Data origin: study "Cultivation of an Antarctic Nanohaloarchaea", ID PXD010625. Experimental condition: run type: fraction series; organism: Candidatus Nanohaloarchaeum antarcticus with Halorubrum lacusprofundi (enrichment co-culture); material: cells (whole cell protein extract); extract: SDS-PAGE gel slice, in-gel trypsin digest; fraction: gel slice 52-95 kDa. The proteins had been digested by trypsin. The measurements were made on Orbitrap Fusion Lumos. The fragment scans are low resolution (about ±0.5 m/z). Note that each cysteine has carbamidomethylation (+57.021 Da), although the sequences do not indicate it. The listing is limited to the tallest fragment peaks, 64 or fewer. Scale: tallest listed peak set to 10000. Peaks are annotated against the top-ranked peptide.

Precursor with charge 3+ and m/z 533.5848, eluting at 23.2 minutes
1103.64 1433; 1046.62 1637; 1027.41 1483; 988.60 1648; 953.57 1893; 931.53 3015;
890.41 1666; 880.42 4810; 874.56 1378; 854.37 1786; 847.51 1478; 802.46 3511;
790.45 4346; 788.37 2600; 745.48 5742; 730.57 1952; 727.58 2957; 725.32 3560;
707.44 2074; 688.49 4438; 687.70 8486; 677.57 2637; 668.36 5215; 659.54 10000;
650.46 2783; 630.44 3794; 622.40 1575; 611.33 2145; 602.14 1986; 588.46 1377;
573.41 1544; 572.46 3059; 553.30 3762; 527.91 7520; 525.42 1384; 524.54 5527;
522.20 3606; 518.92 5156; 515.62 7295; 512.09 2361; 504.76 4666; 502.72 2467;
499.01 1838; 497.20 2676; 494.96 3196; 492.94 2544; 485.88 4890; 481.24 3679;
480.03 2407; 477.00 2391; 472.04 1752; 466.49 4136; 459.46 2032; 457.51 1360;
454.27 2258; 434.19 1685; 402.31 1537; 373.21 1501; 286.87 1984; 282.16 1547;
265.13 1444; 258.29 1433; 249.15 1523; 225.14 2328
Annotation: no assignments
Top candidate: unknown